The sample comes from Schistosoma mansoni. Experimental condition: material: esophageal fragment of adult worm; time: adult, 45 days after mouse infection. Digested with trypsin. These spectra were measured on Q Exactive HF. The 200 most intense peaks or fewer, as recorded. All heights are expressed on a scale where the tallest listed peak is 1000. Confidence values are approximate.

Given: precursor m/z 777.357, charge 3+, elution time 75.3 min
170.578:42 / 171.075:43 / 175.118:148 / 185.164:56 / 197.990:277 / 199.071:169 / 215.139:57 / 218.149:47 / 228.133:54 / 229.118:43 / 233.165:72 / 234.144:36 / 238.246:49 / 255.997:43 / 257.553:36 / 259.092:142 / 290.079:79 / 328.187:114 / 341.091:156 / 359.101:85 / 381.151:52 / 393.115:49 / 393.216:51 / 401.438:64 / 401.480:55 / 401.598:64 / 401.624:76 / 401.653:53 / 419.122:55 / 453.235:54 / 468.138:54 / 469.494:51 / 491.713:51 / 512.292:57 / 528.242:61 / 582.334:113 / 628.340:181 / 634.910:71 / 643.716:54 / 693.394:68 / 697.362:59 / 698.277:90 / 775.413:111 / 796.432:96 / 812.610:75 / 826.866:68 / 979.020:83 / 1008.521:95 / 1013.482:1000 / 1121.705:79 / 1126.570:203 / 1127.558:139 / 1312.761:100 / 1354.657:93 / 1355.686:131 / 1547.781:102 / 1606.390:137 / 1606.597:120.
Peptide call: ESC[Carbamidomethyl]EEELVDLLGC[Carbamidomethyl]VDHQVAK
Confidence in the match: probable, 90%
Modifications: carbamidomethylation on C3 and carbamidomethylation on C13 | Formula: C96H156N26O37S2 | Matched intensity: 36% | Backbone bonds with an ion: 6 of 19 | From protein: UCR_hinge domain-containing protein (G4VT15) | Location: 42-61 | Taxon: Schistosoma mansoni | Measured neutral mass: 2329.049 Da
Fragment matches:
218.149 → y2+
582.334 → y5+
697.362 → y6+
796.432 → y7+
1013.482 → y9+
1126.570 → y10+
775.413 → y14-NH3++
199.071 → b2-H2O+
359.101 → b3-H2O+
328.187 → internal-LVD
381.151 → internal-DHQ
419.122 → internal-C[Carbamidomethyl]EE